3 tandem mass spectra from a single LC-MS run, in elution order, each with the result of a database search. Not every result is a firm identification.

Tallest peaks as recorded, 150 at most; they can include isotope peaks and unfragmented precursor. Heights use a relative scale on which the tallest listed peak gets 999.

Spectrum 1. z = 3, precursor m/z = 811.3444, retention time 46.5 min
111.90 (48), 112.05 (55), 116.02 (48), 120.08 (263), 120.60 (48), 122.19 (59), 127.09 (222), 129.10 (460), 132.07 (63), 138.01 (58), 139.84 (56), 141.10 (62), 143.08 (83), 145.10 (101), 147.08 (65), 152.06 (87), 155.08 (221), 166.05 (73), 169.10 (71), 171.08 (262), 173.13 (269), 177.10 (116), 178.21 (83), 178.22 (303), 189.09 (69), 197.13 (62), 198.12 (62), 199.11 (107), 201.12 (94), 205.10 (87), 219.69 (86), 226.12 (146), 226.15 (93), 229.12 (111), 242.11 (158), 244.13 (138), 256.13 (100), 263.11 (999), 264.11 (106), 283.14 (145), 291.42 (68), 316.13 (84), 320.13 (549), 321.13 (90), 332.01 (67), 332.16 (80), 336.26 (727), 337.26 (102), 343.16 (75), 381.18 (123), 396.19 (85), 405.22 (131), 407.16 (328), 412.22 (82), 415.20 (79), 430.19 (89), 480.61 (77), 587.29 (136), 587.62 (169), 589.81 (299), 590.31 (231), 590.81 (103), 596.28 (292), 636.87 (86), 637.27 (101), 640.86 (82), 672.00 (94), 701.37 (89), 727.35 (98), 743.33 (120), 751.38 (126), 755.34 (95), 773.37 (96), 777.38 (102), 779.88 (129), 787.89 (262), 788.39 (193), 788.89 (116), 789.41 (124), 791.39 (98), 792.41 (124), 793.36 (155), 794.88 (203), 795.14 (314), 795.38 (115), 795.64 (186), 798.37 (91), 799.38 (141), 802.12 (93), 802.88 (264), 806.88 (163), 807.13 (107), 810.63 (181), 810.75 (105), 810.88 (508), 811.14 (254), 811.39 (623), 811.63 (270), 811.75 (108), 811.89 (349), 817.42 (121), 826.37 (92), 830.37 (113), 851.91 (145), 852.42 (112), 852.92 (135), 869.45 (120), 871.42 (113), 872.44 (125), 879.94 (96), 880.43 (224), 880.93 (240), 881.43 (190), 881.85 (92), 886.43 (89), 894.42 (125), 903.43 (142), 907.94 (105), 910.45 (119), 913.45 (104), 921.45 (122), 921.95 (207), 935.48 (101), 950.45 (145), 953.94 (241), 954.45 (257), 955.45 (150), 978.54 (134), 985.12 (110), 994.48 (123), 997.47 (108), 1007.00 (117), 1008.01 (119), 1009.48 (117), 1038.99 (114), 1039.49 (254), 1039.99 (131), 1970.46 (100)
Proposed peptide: unidentified

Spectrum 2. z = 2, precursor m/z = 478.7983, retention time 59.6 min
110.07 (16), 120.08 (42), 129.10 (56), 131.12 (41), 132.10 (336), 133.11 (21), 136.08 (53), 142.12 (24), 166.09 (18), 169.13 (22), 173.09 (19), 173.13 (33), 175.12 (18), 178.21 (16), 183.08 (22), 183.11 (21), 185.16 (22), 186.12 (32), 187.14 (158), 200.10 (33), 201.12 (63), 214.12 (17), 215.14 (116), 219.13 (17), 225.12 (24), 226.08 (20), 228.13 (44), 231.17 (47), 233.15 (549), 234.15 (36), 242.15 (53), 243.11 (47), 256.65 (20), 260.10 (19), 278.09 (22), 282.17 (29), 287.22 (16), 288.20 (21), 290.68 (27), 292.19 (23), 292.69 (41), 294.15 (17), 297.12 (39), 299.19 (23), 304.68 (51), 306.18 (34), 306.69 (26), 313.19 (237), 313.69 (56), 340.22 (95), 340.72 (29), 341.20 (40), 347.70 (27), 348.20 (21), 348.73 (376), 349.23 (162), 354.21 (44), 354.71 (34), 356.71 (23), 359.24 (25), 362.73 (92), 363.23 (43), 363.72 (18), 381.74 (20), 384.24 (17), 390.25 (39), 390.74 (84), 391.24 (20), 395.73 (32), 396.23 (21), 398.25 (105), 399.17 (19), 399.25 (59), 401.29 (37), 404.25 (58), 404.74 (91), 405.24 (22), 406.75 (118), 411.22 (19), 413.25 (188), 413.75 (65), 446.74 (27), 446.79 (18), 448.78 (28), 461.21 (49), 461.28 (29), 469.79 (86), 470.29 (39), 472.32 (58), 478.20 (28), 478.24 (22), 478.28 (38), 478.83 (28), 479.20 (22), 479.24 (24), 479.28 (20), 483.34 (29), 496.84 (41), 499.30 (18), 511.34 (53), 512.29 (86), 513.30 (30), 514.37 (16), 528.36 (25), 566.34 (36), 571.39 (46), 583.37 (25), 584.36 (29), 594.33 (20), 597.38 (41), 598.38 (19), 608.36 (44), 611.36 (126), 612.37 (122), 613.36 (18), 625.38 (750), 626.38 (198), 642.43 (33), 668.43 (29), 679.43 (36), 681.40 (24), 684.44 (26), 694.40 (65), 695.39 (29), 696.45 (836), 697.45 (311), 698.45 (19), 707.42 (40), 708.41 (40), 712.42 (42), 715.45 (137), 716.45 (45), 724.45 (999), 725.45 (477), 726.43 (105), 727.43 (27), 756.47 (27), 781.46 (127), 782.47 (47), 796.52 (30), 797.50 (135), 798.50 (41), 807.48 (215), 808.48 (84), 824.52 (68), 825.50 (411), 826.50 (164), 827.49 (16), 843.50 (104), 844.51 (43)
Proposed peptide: LQRLNVTI
Estimated confidence: 95%
Alternative assignments: none
Matched peaks: y1+ (132.10), y1+ isotope (133.11), int(VT-CO) (173.13), int(VT-H2O) (183.11), int(NV-CO) (186.12), int(VT) (201.12), int(NV) (214.12), y2-H2O+ (215.14), b2-NH3+ (225.12), int(LN) (228.13), y2+ (233.15), y2+ isotope (234.15), b2+ (242.15), b5-NH3++ (304.68), b5++ (313.19), b5++ isotope (313.69), b6-NH3++ (354.21), b6-NH3++ isotope (354.71), b6++ (362.73), b6++ isotope (363.23), int(RLN) (384.24), b3+ (398.25), b3+ isotope (399.25), b7-H2O++ (404.25), b7-NH3++ (404.74), b7-NH3++ isotope (405.24), b7++ (413.25), b7++ isotope (413.75), precursor-H2O++ (469.79), precursor-H2O++ isotope (470.29), a4+ (483.34), b4+ (511.34), int(QRLN) (512.29), int(QRLN) isotope (513.30), a5+ (597.38), b5-NH3+ (608.36), b5+ (625.38), b5+ isotope (626.38), a6+ (696.45), a6+ isotope (697.45), b6-NH3+ (707.42), y6+ (715.45), y6+ isotope (716.45), b6+ (724.45), b6+ isotope (725.45), a7+ (797.50), a7+ isotope (798.50), b7-H2O+ (807.48), b7-H2O+ isotope (808.48), b7+ (825.50), b7+ isotope (826.50), y7+ (843.50), y7+ isotope (844.51)

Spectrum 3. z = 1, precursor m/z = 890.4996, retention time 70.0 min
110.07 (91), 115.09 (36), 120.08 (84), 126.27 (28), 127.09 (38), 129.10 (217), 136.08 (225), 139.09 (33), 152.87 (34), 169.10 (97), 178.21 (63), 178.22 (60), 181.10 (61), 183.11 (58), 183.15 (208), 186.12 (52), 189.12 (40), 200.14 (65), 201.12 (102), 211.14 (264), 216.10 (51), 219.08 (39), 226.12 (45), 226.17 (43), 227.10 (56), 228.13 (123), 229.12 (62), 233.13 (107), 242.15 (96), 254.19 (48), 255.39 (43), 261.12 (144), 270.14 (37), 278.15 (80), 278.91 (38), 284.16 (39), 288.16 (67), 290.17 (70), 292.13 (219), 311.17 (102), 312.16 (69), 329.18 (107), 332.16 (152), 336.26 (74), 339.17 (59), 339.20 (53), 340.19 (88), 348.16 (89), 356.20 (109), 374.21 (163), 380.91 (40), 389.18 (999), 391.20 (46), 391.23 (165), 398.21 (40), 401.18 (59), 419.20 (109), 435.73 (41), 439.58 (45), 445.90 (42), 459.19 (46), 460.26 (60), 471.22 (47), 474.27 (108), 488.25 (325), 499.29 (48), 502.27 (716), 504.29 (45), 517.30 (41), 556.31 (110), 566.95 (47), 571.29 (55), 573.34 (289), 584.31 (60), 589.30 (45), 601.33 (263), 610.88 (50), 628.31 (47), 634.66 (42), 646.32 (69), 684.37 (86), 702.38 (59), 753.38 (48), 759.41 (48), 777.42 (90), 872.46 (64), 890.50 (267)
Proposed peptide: PLYNLTGL
Estimated confidence: 55%
Alternative assignments: LPYQVTGI (35%)
The evidence is split between these peptides.
Matched peaks (best match): Y immonium (136.08), a2+ (183.15), y2+ (189.12), b2+ (211.14), y3+ (290.17), int(NLT-H2O) (311.17), int(NLT) (329.18), b3+ (374.21), b4-NH3+ (471.22), b4+ (488.25), y5-H2O+ (499.29), int(LYNL) (504.29), y5+ (517.30), a5+ (573.34), b5-NH3+ (584.31), b5+ (601.33), b6-H2O+ (684.37), b6+ (702.38), b7+ (759.41), precursor+ (890.50)

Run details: Sample from Homo sapiens. Conditions of this sample: extract: HLA-I bound peptides (immunoprecipitation). The peptides were measured without protease digestion. The peptide ions were fragmented by HCD; the mass spectrometer was Orbitrap Fusion Lumos.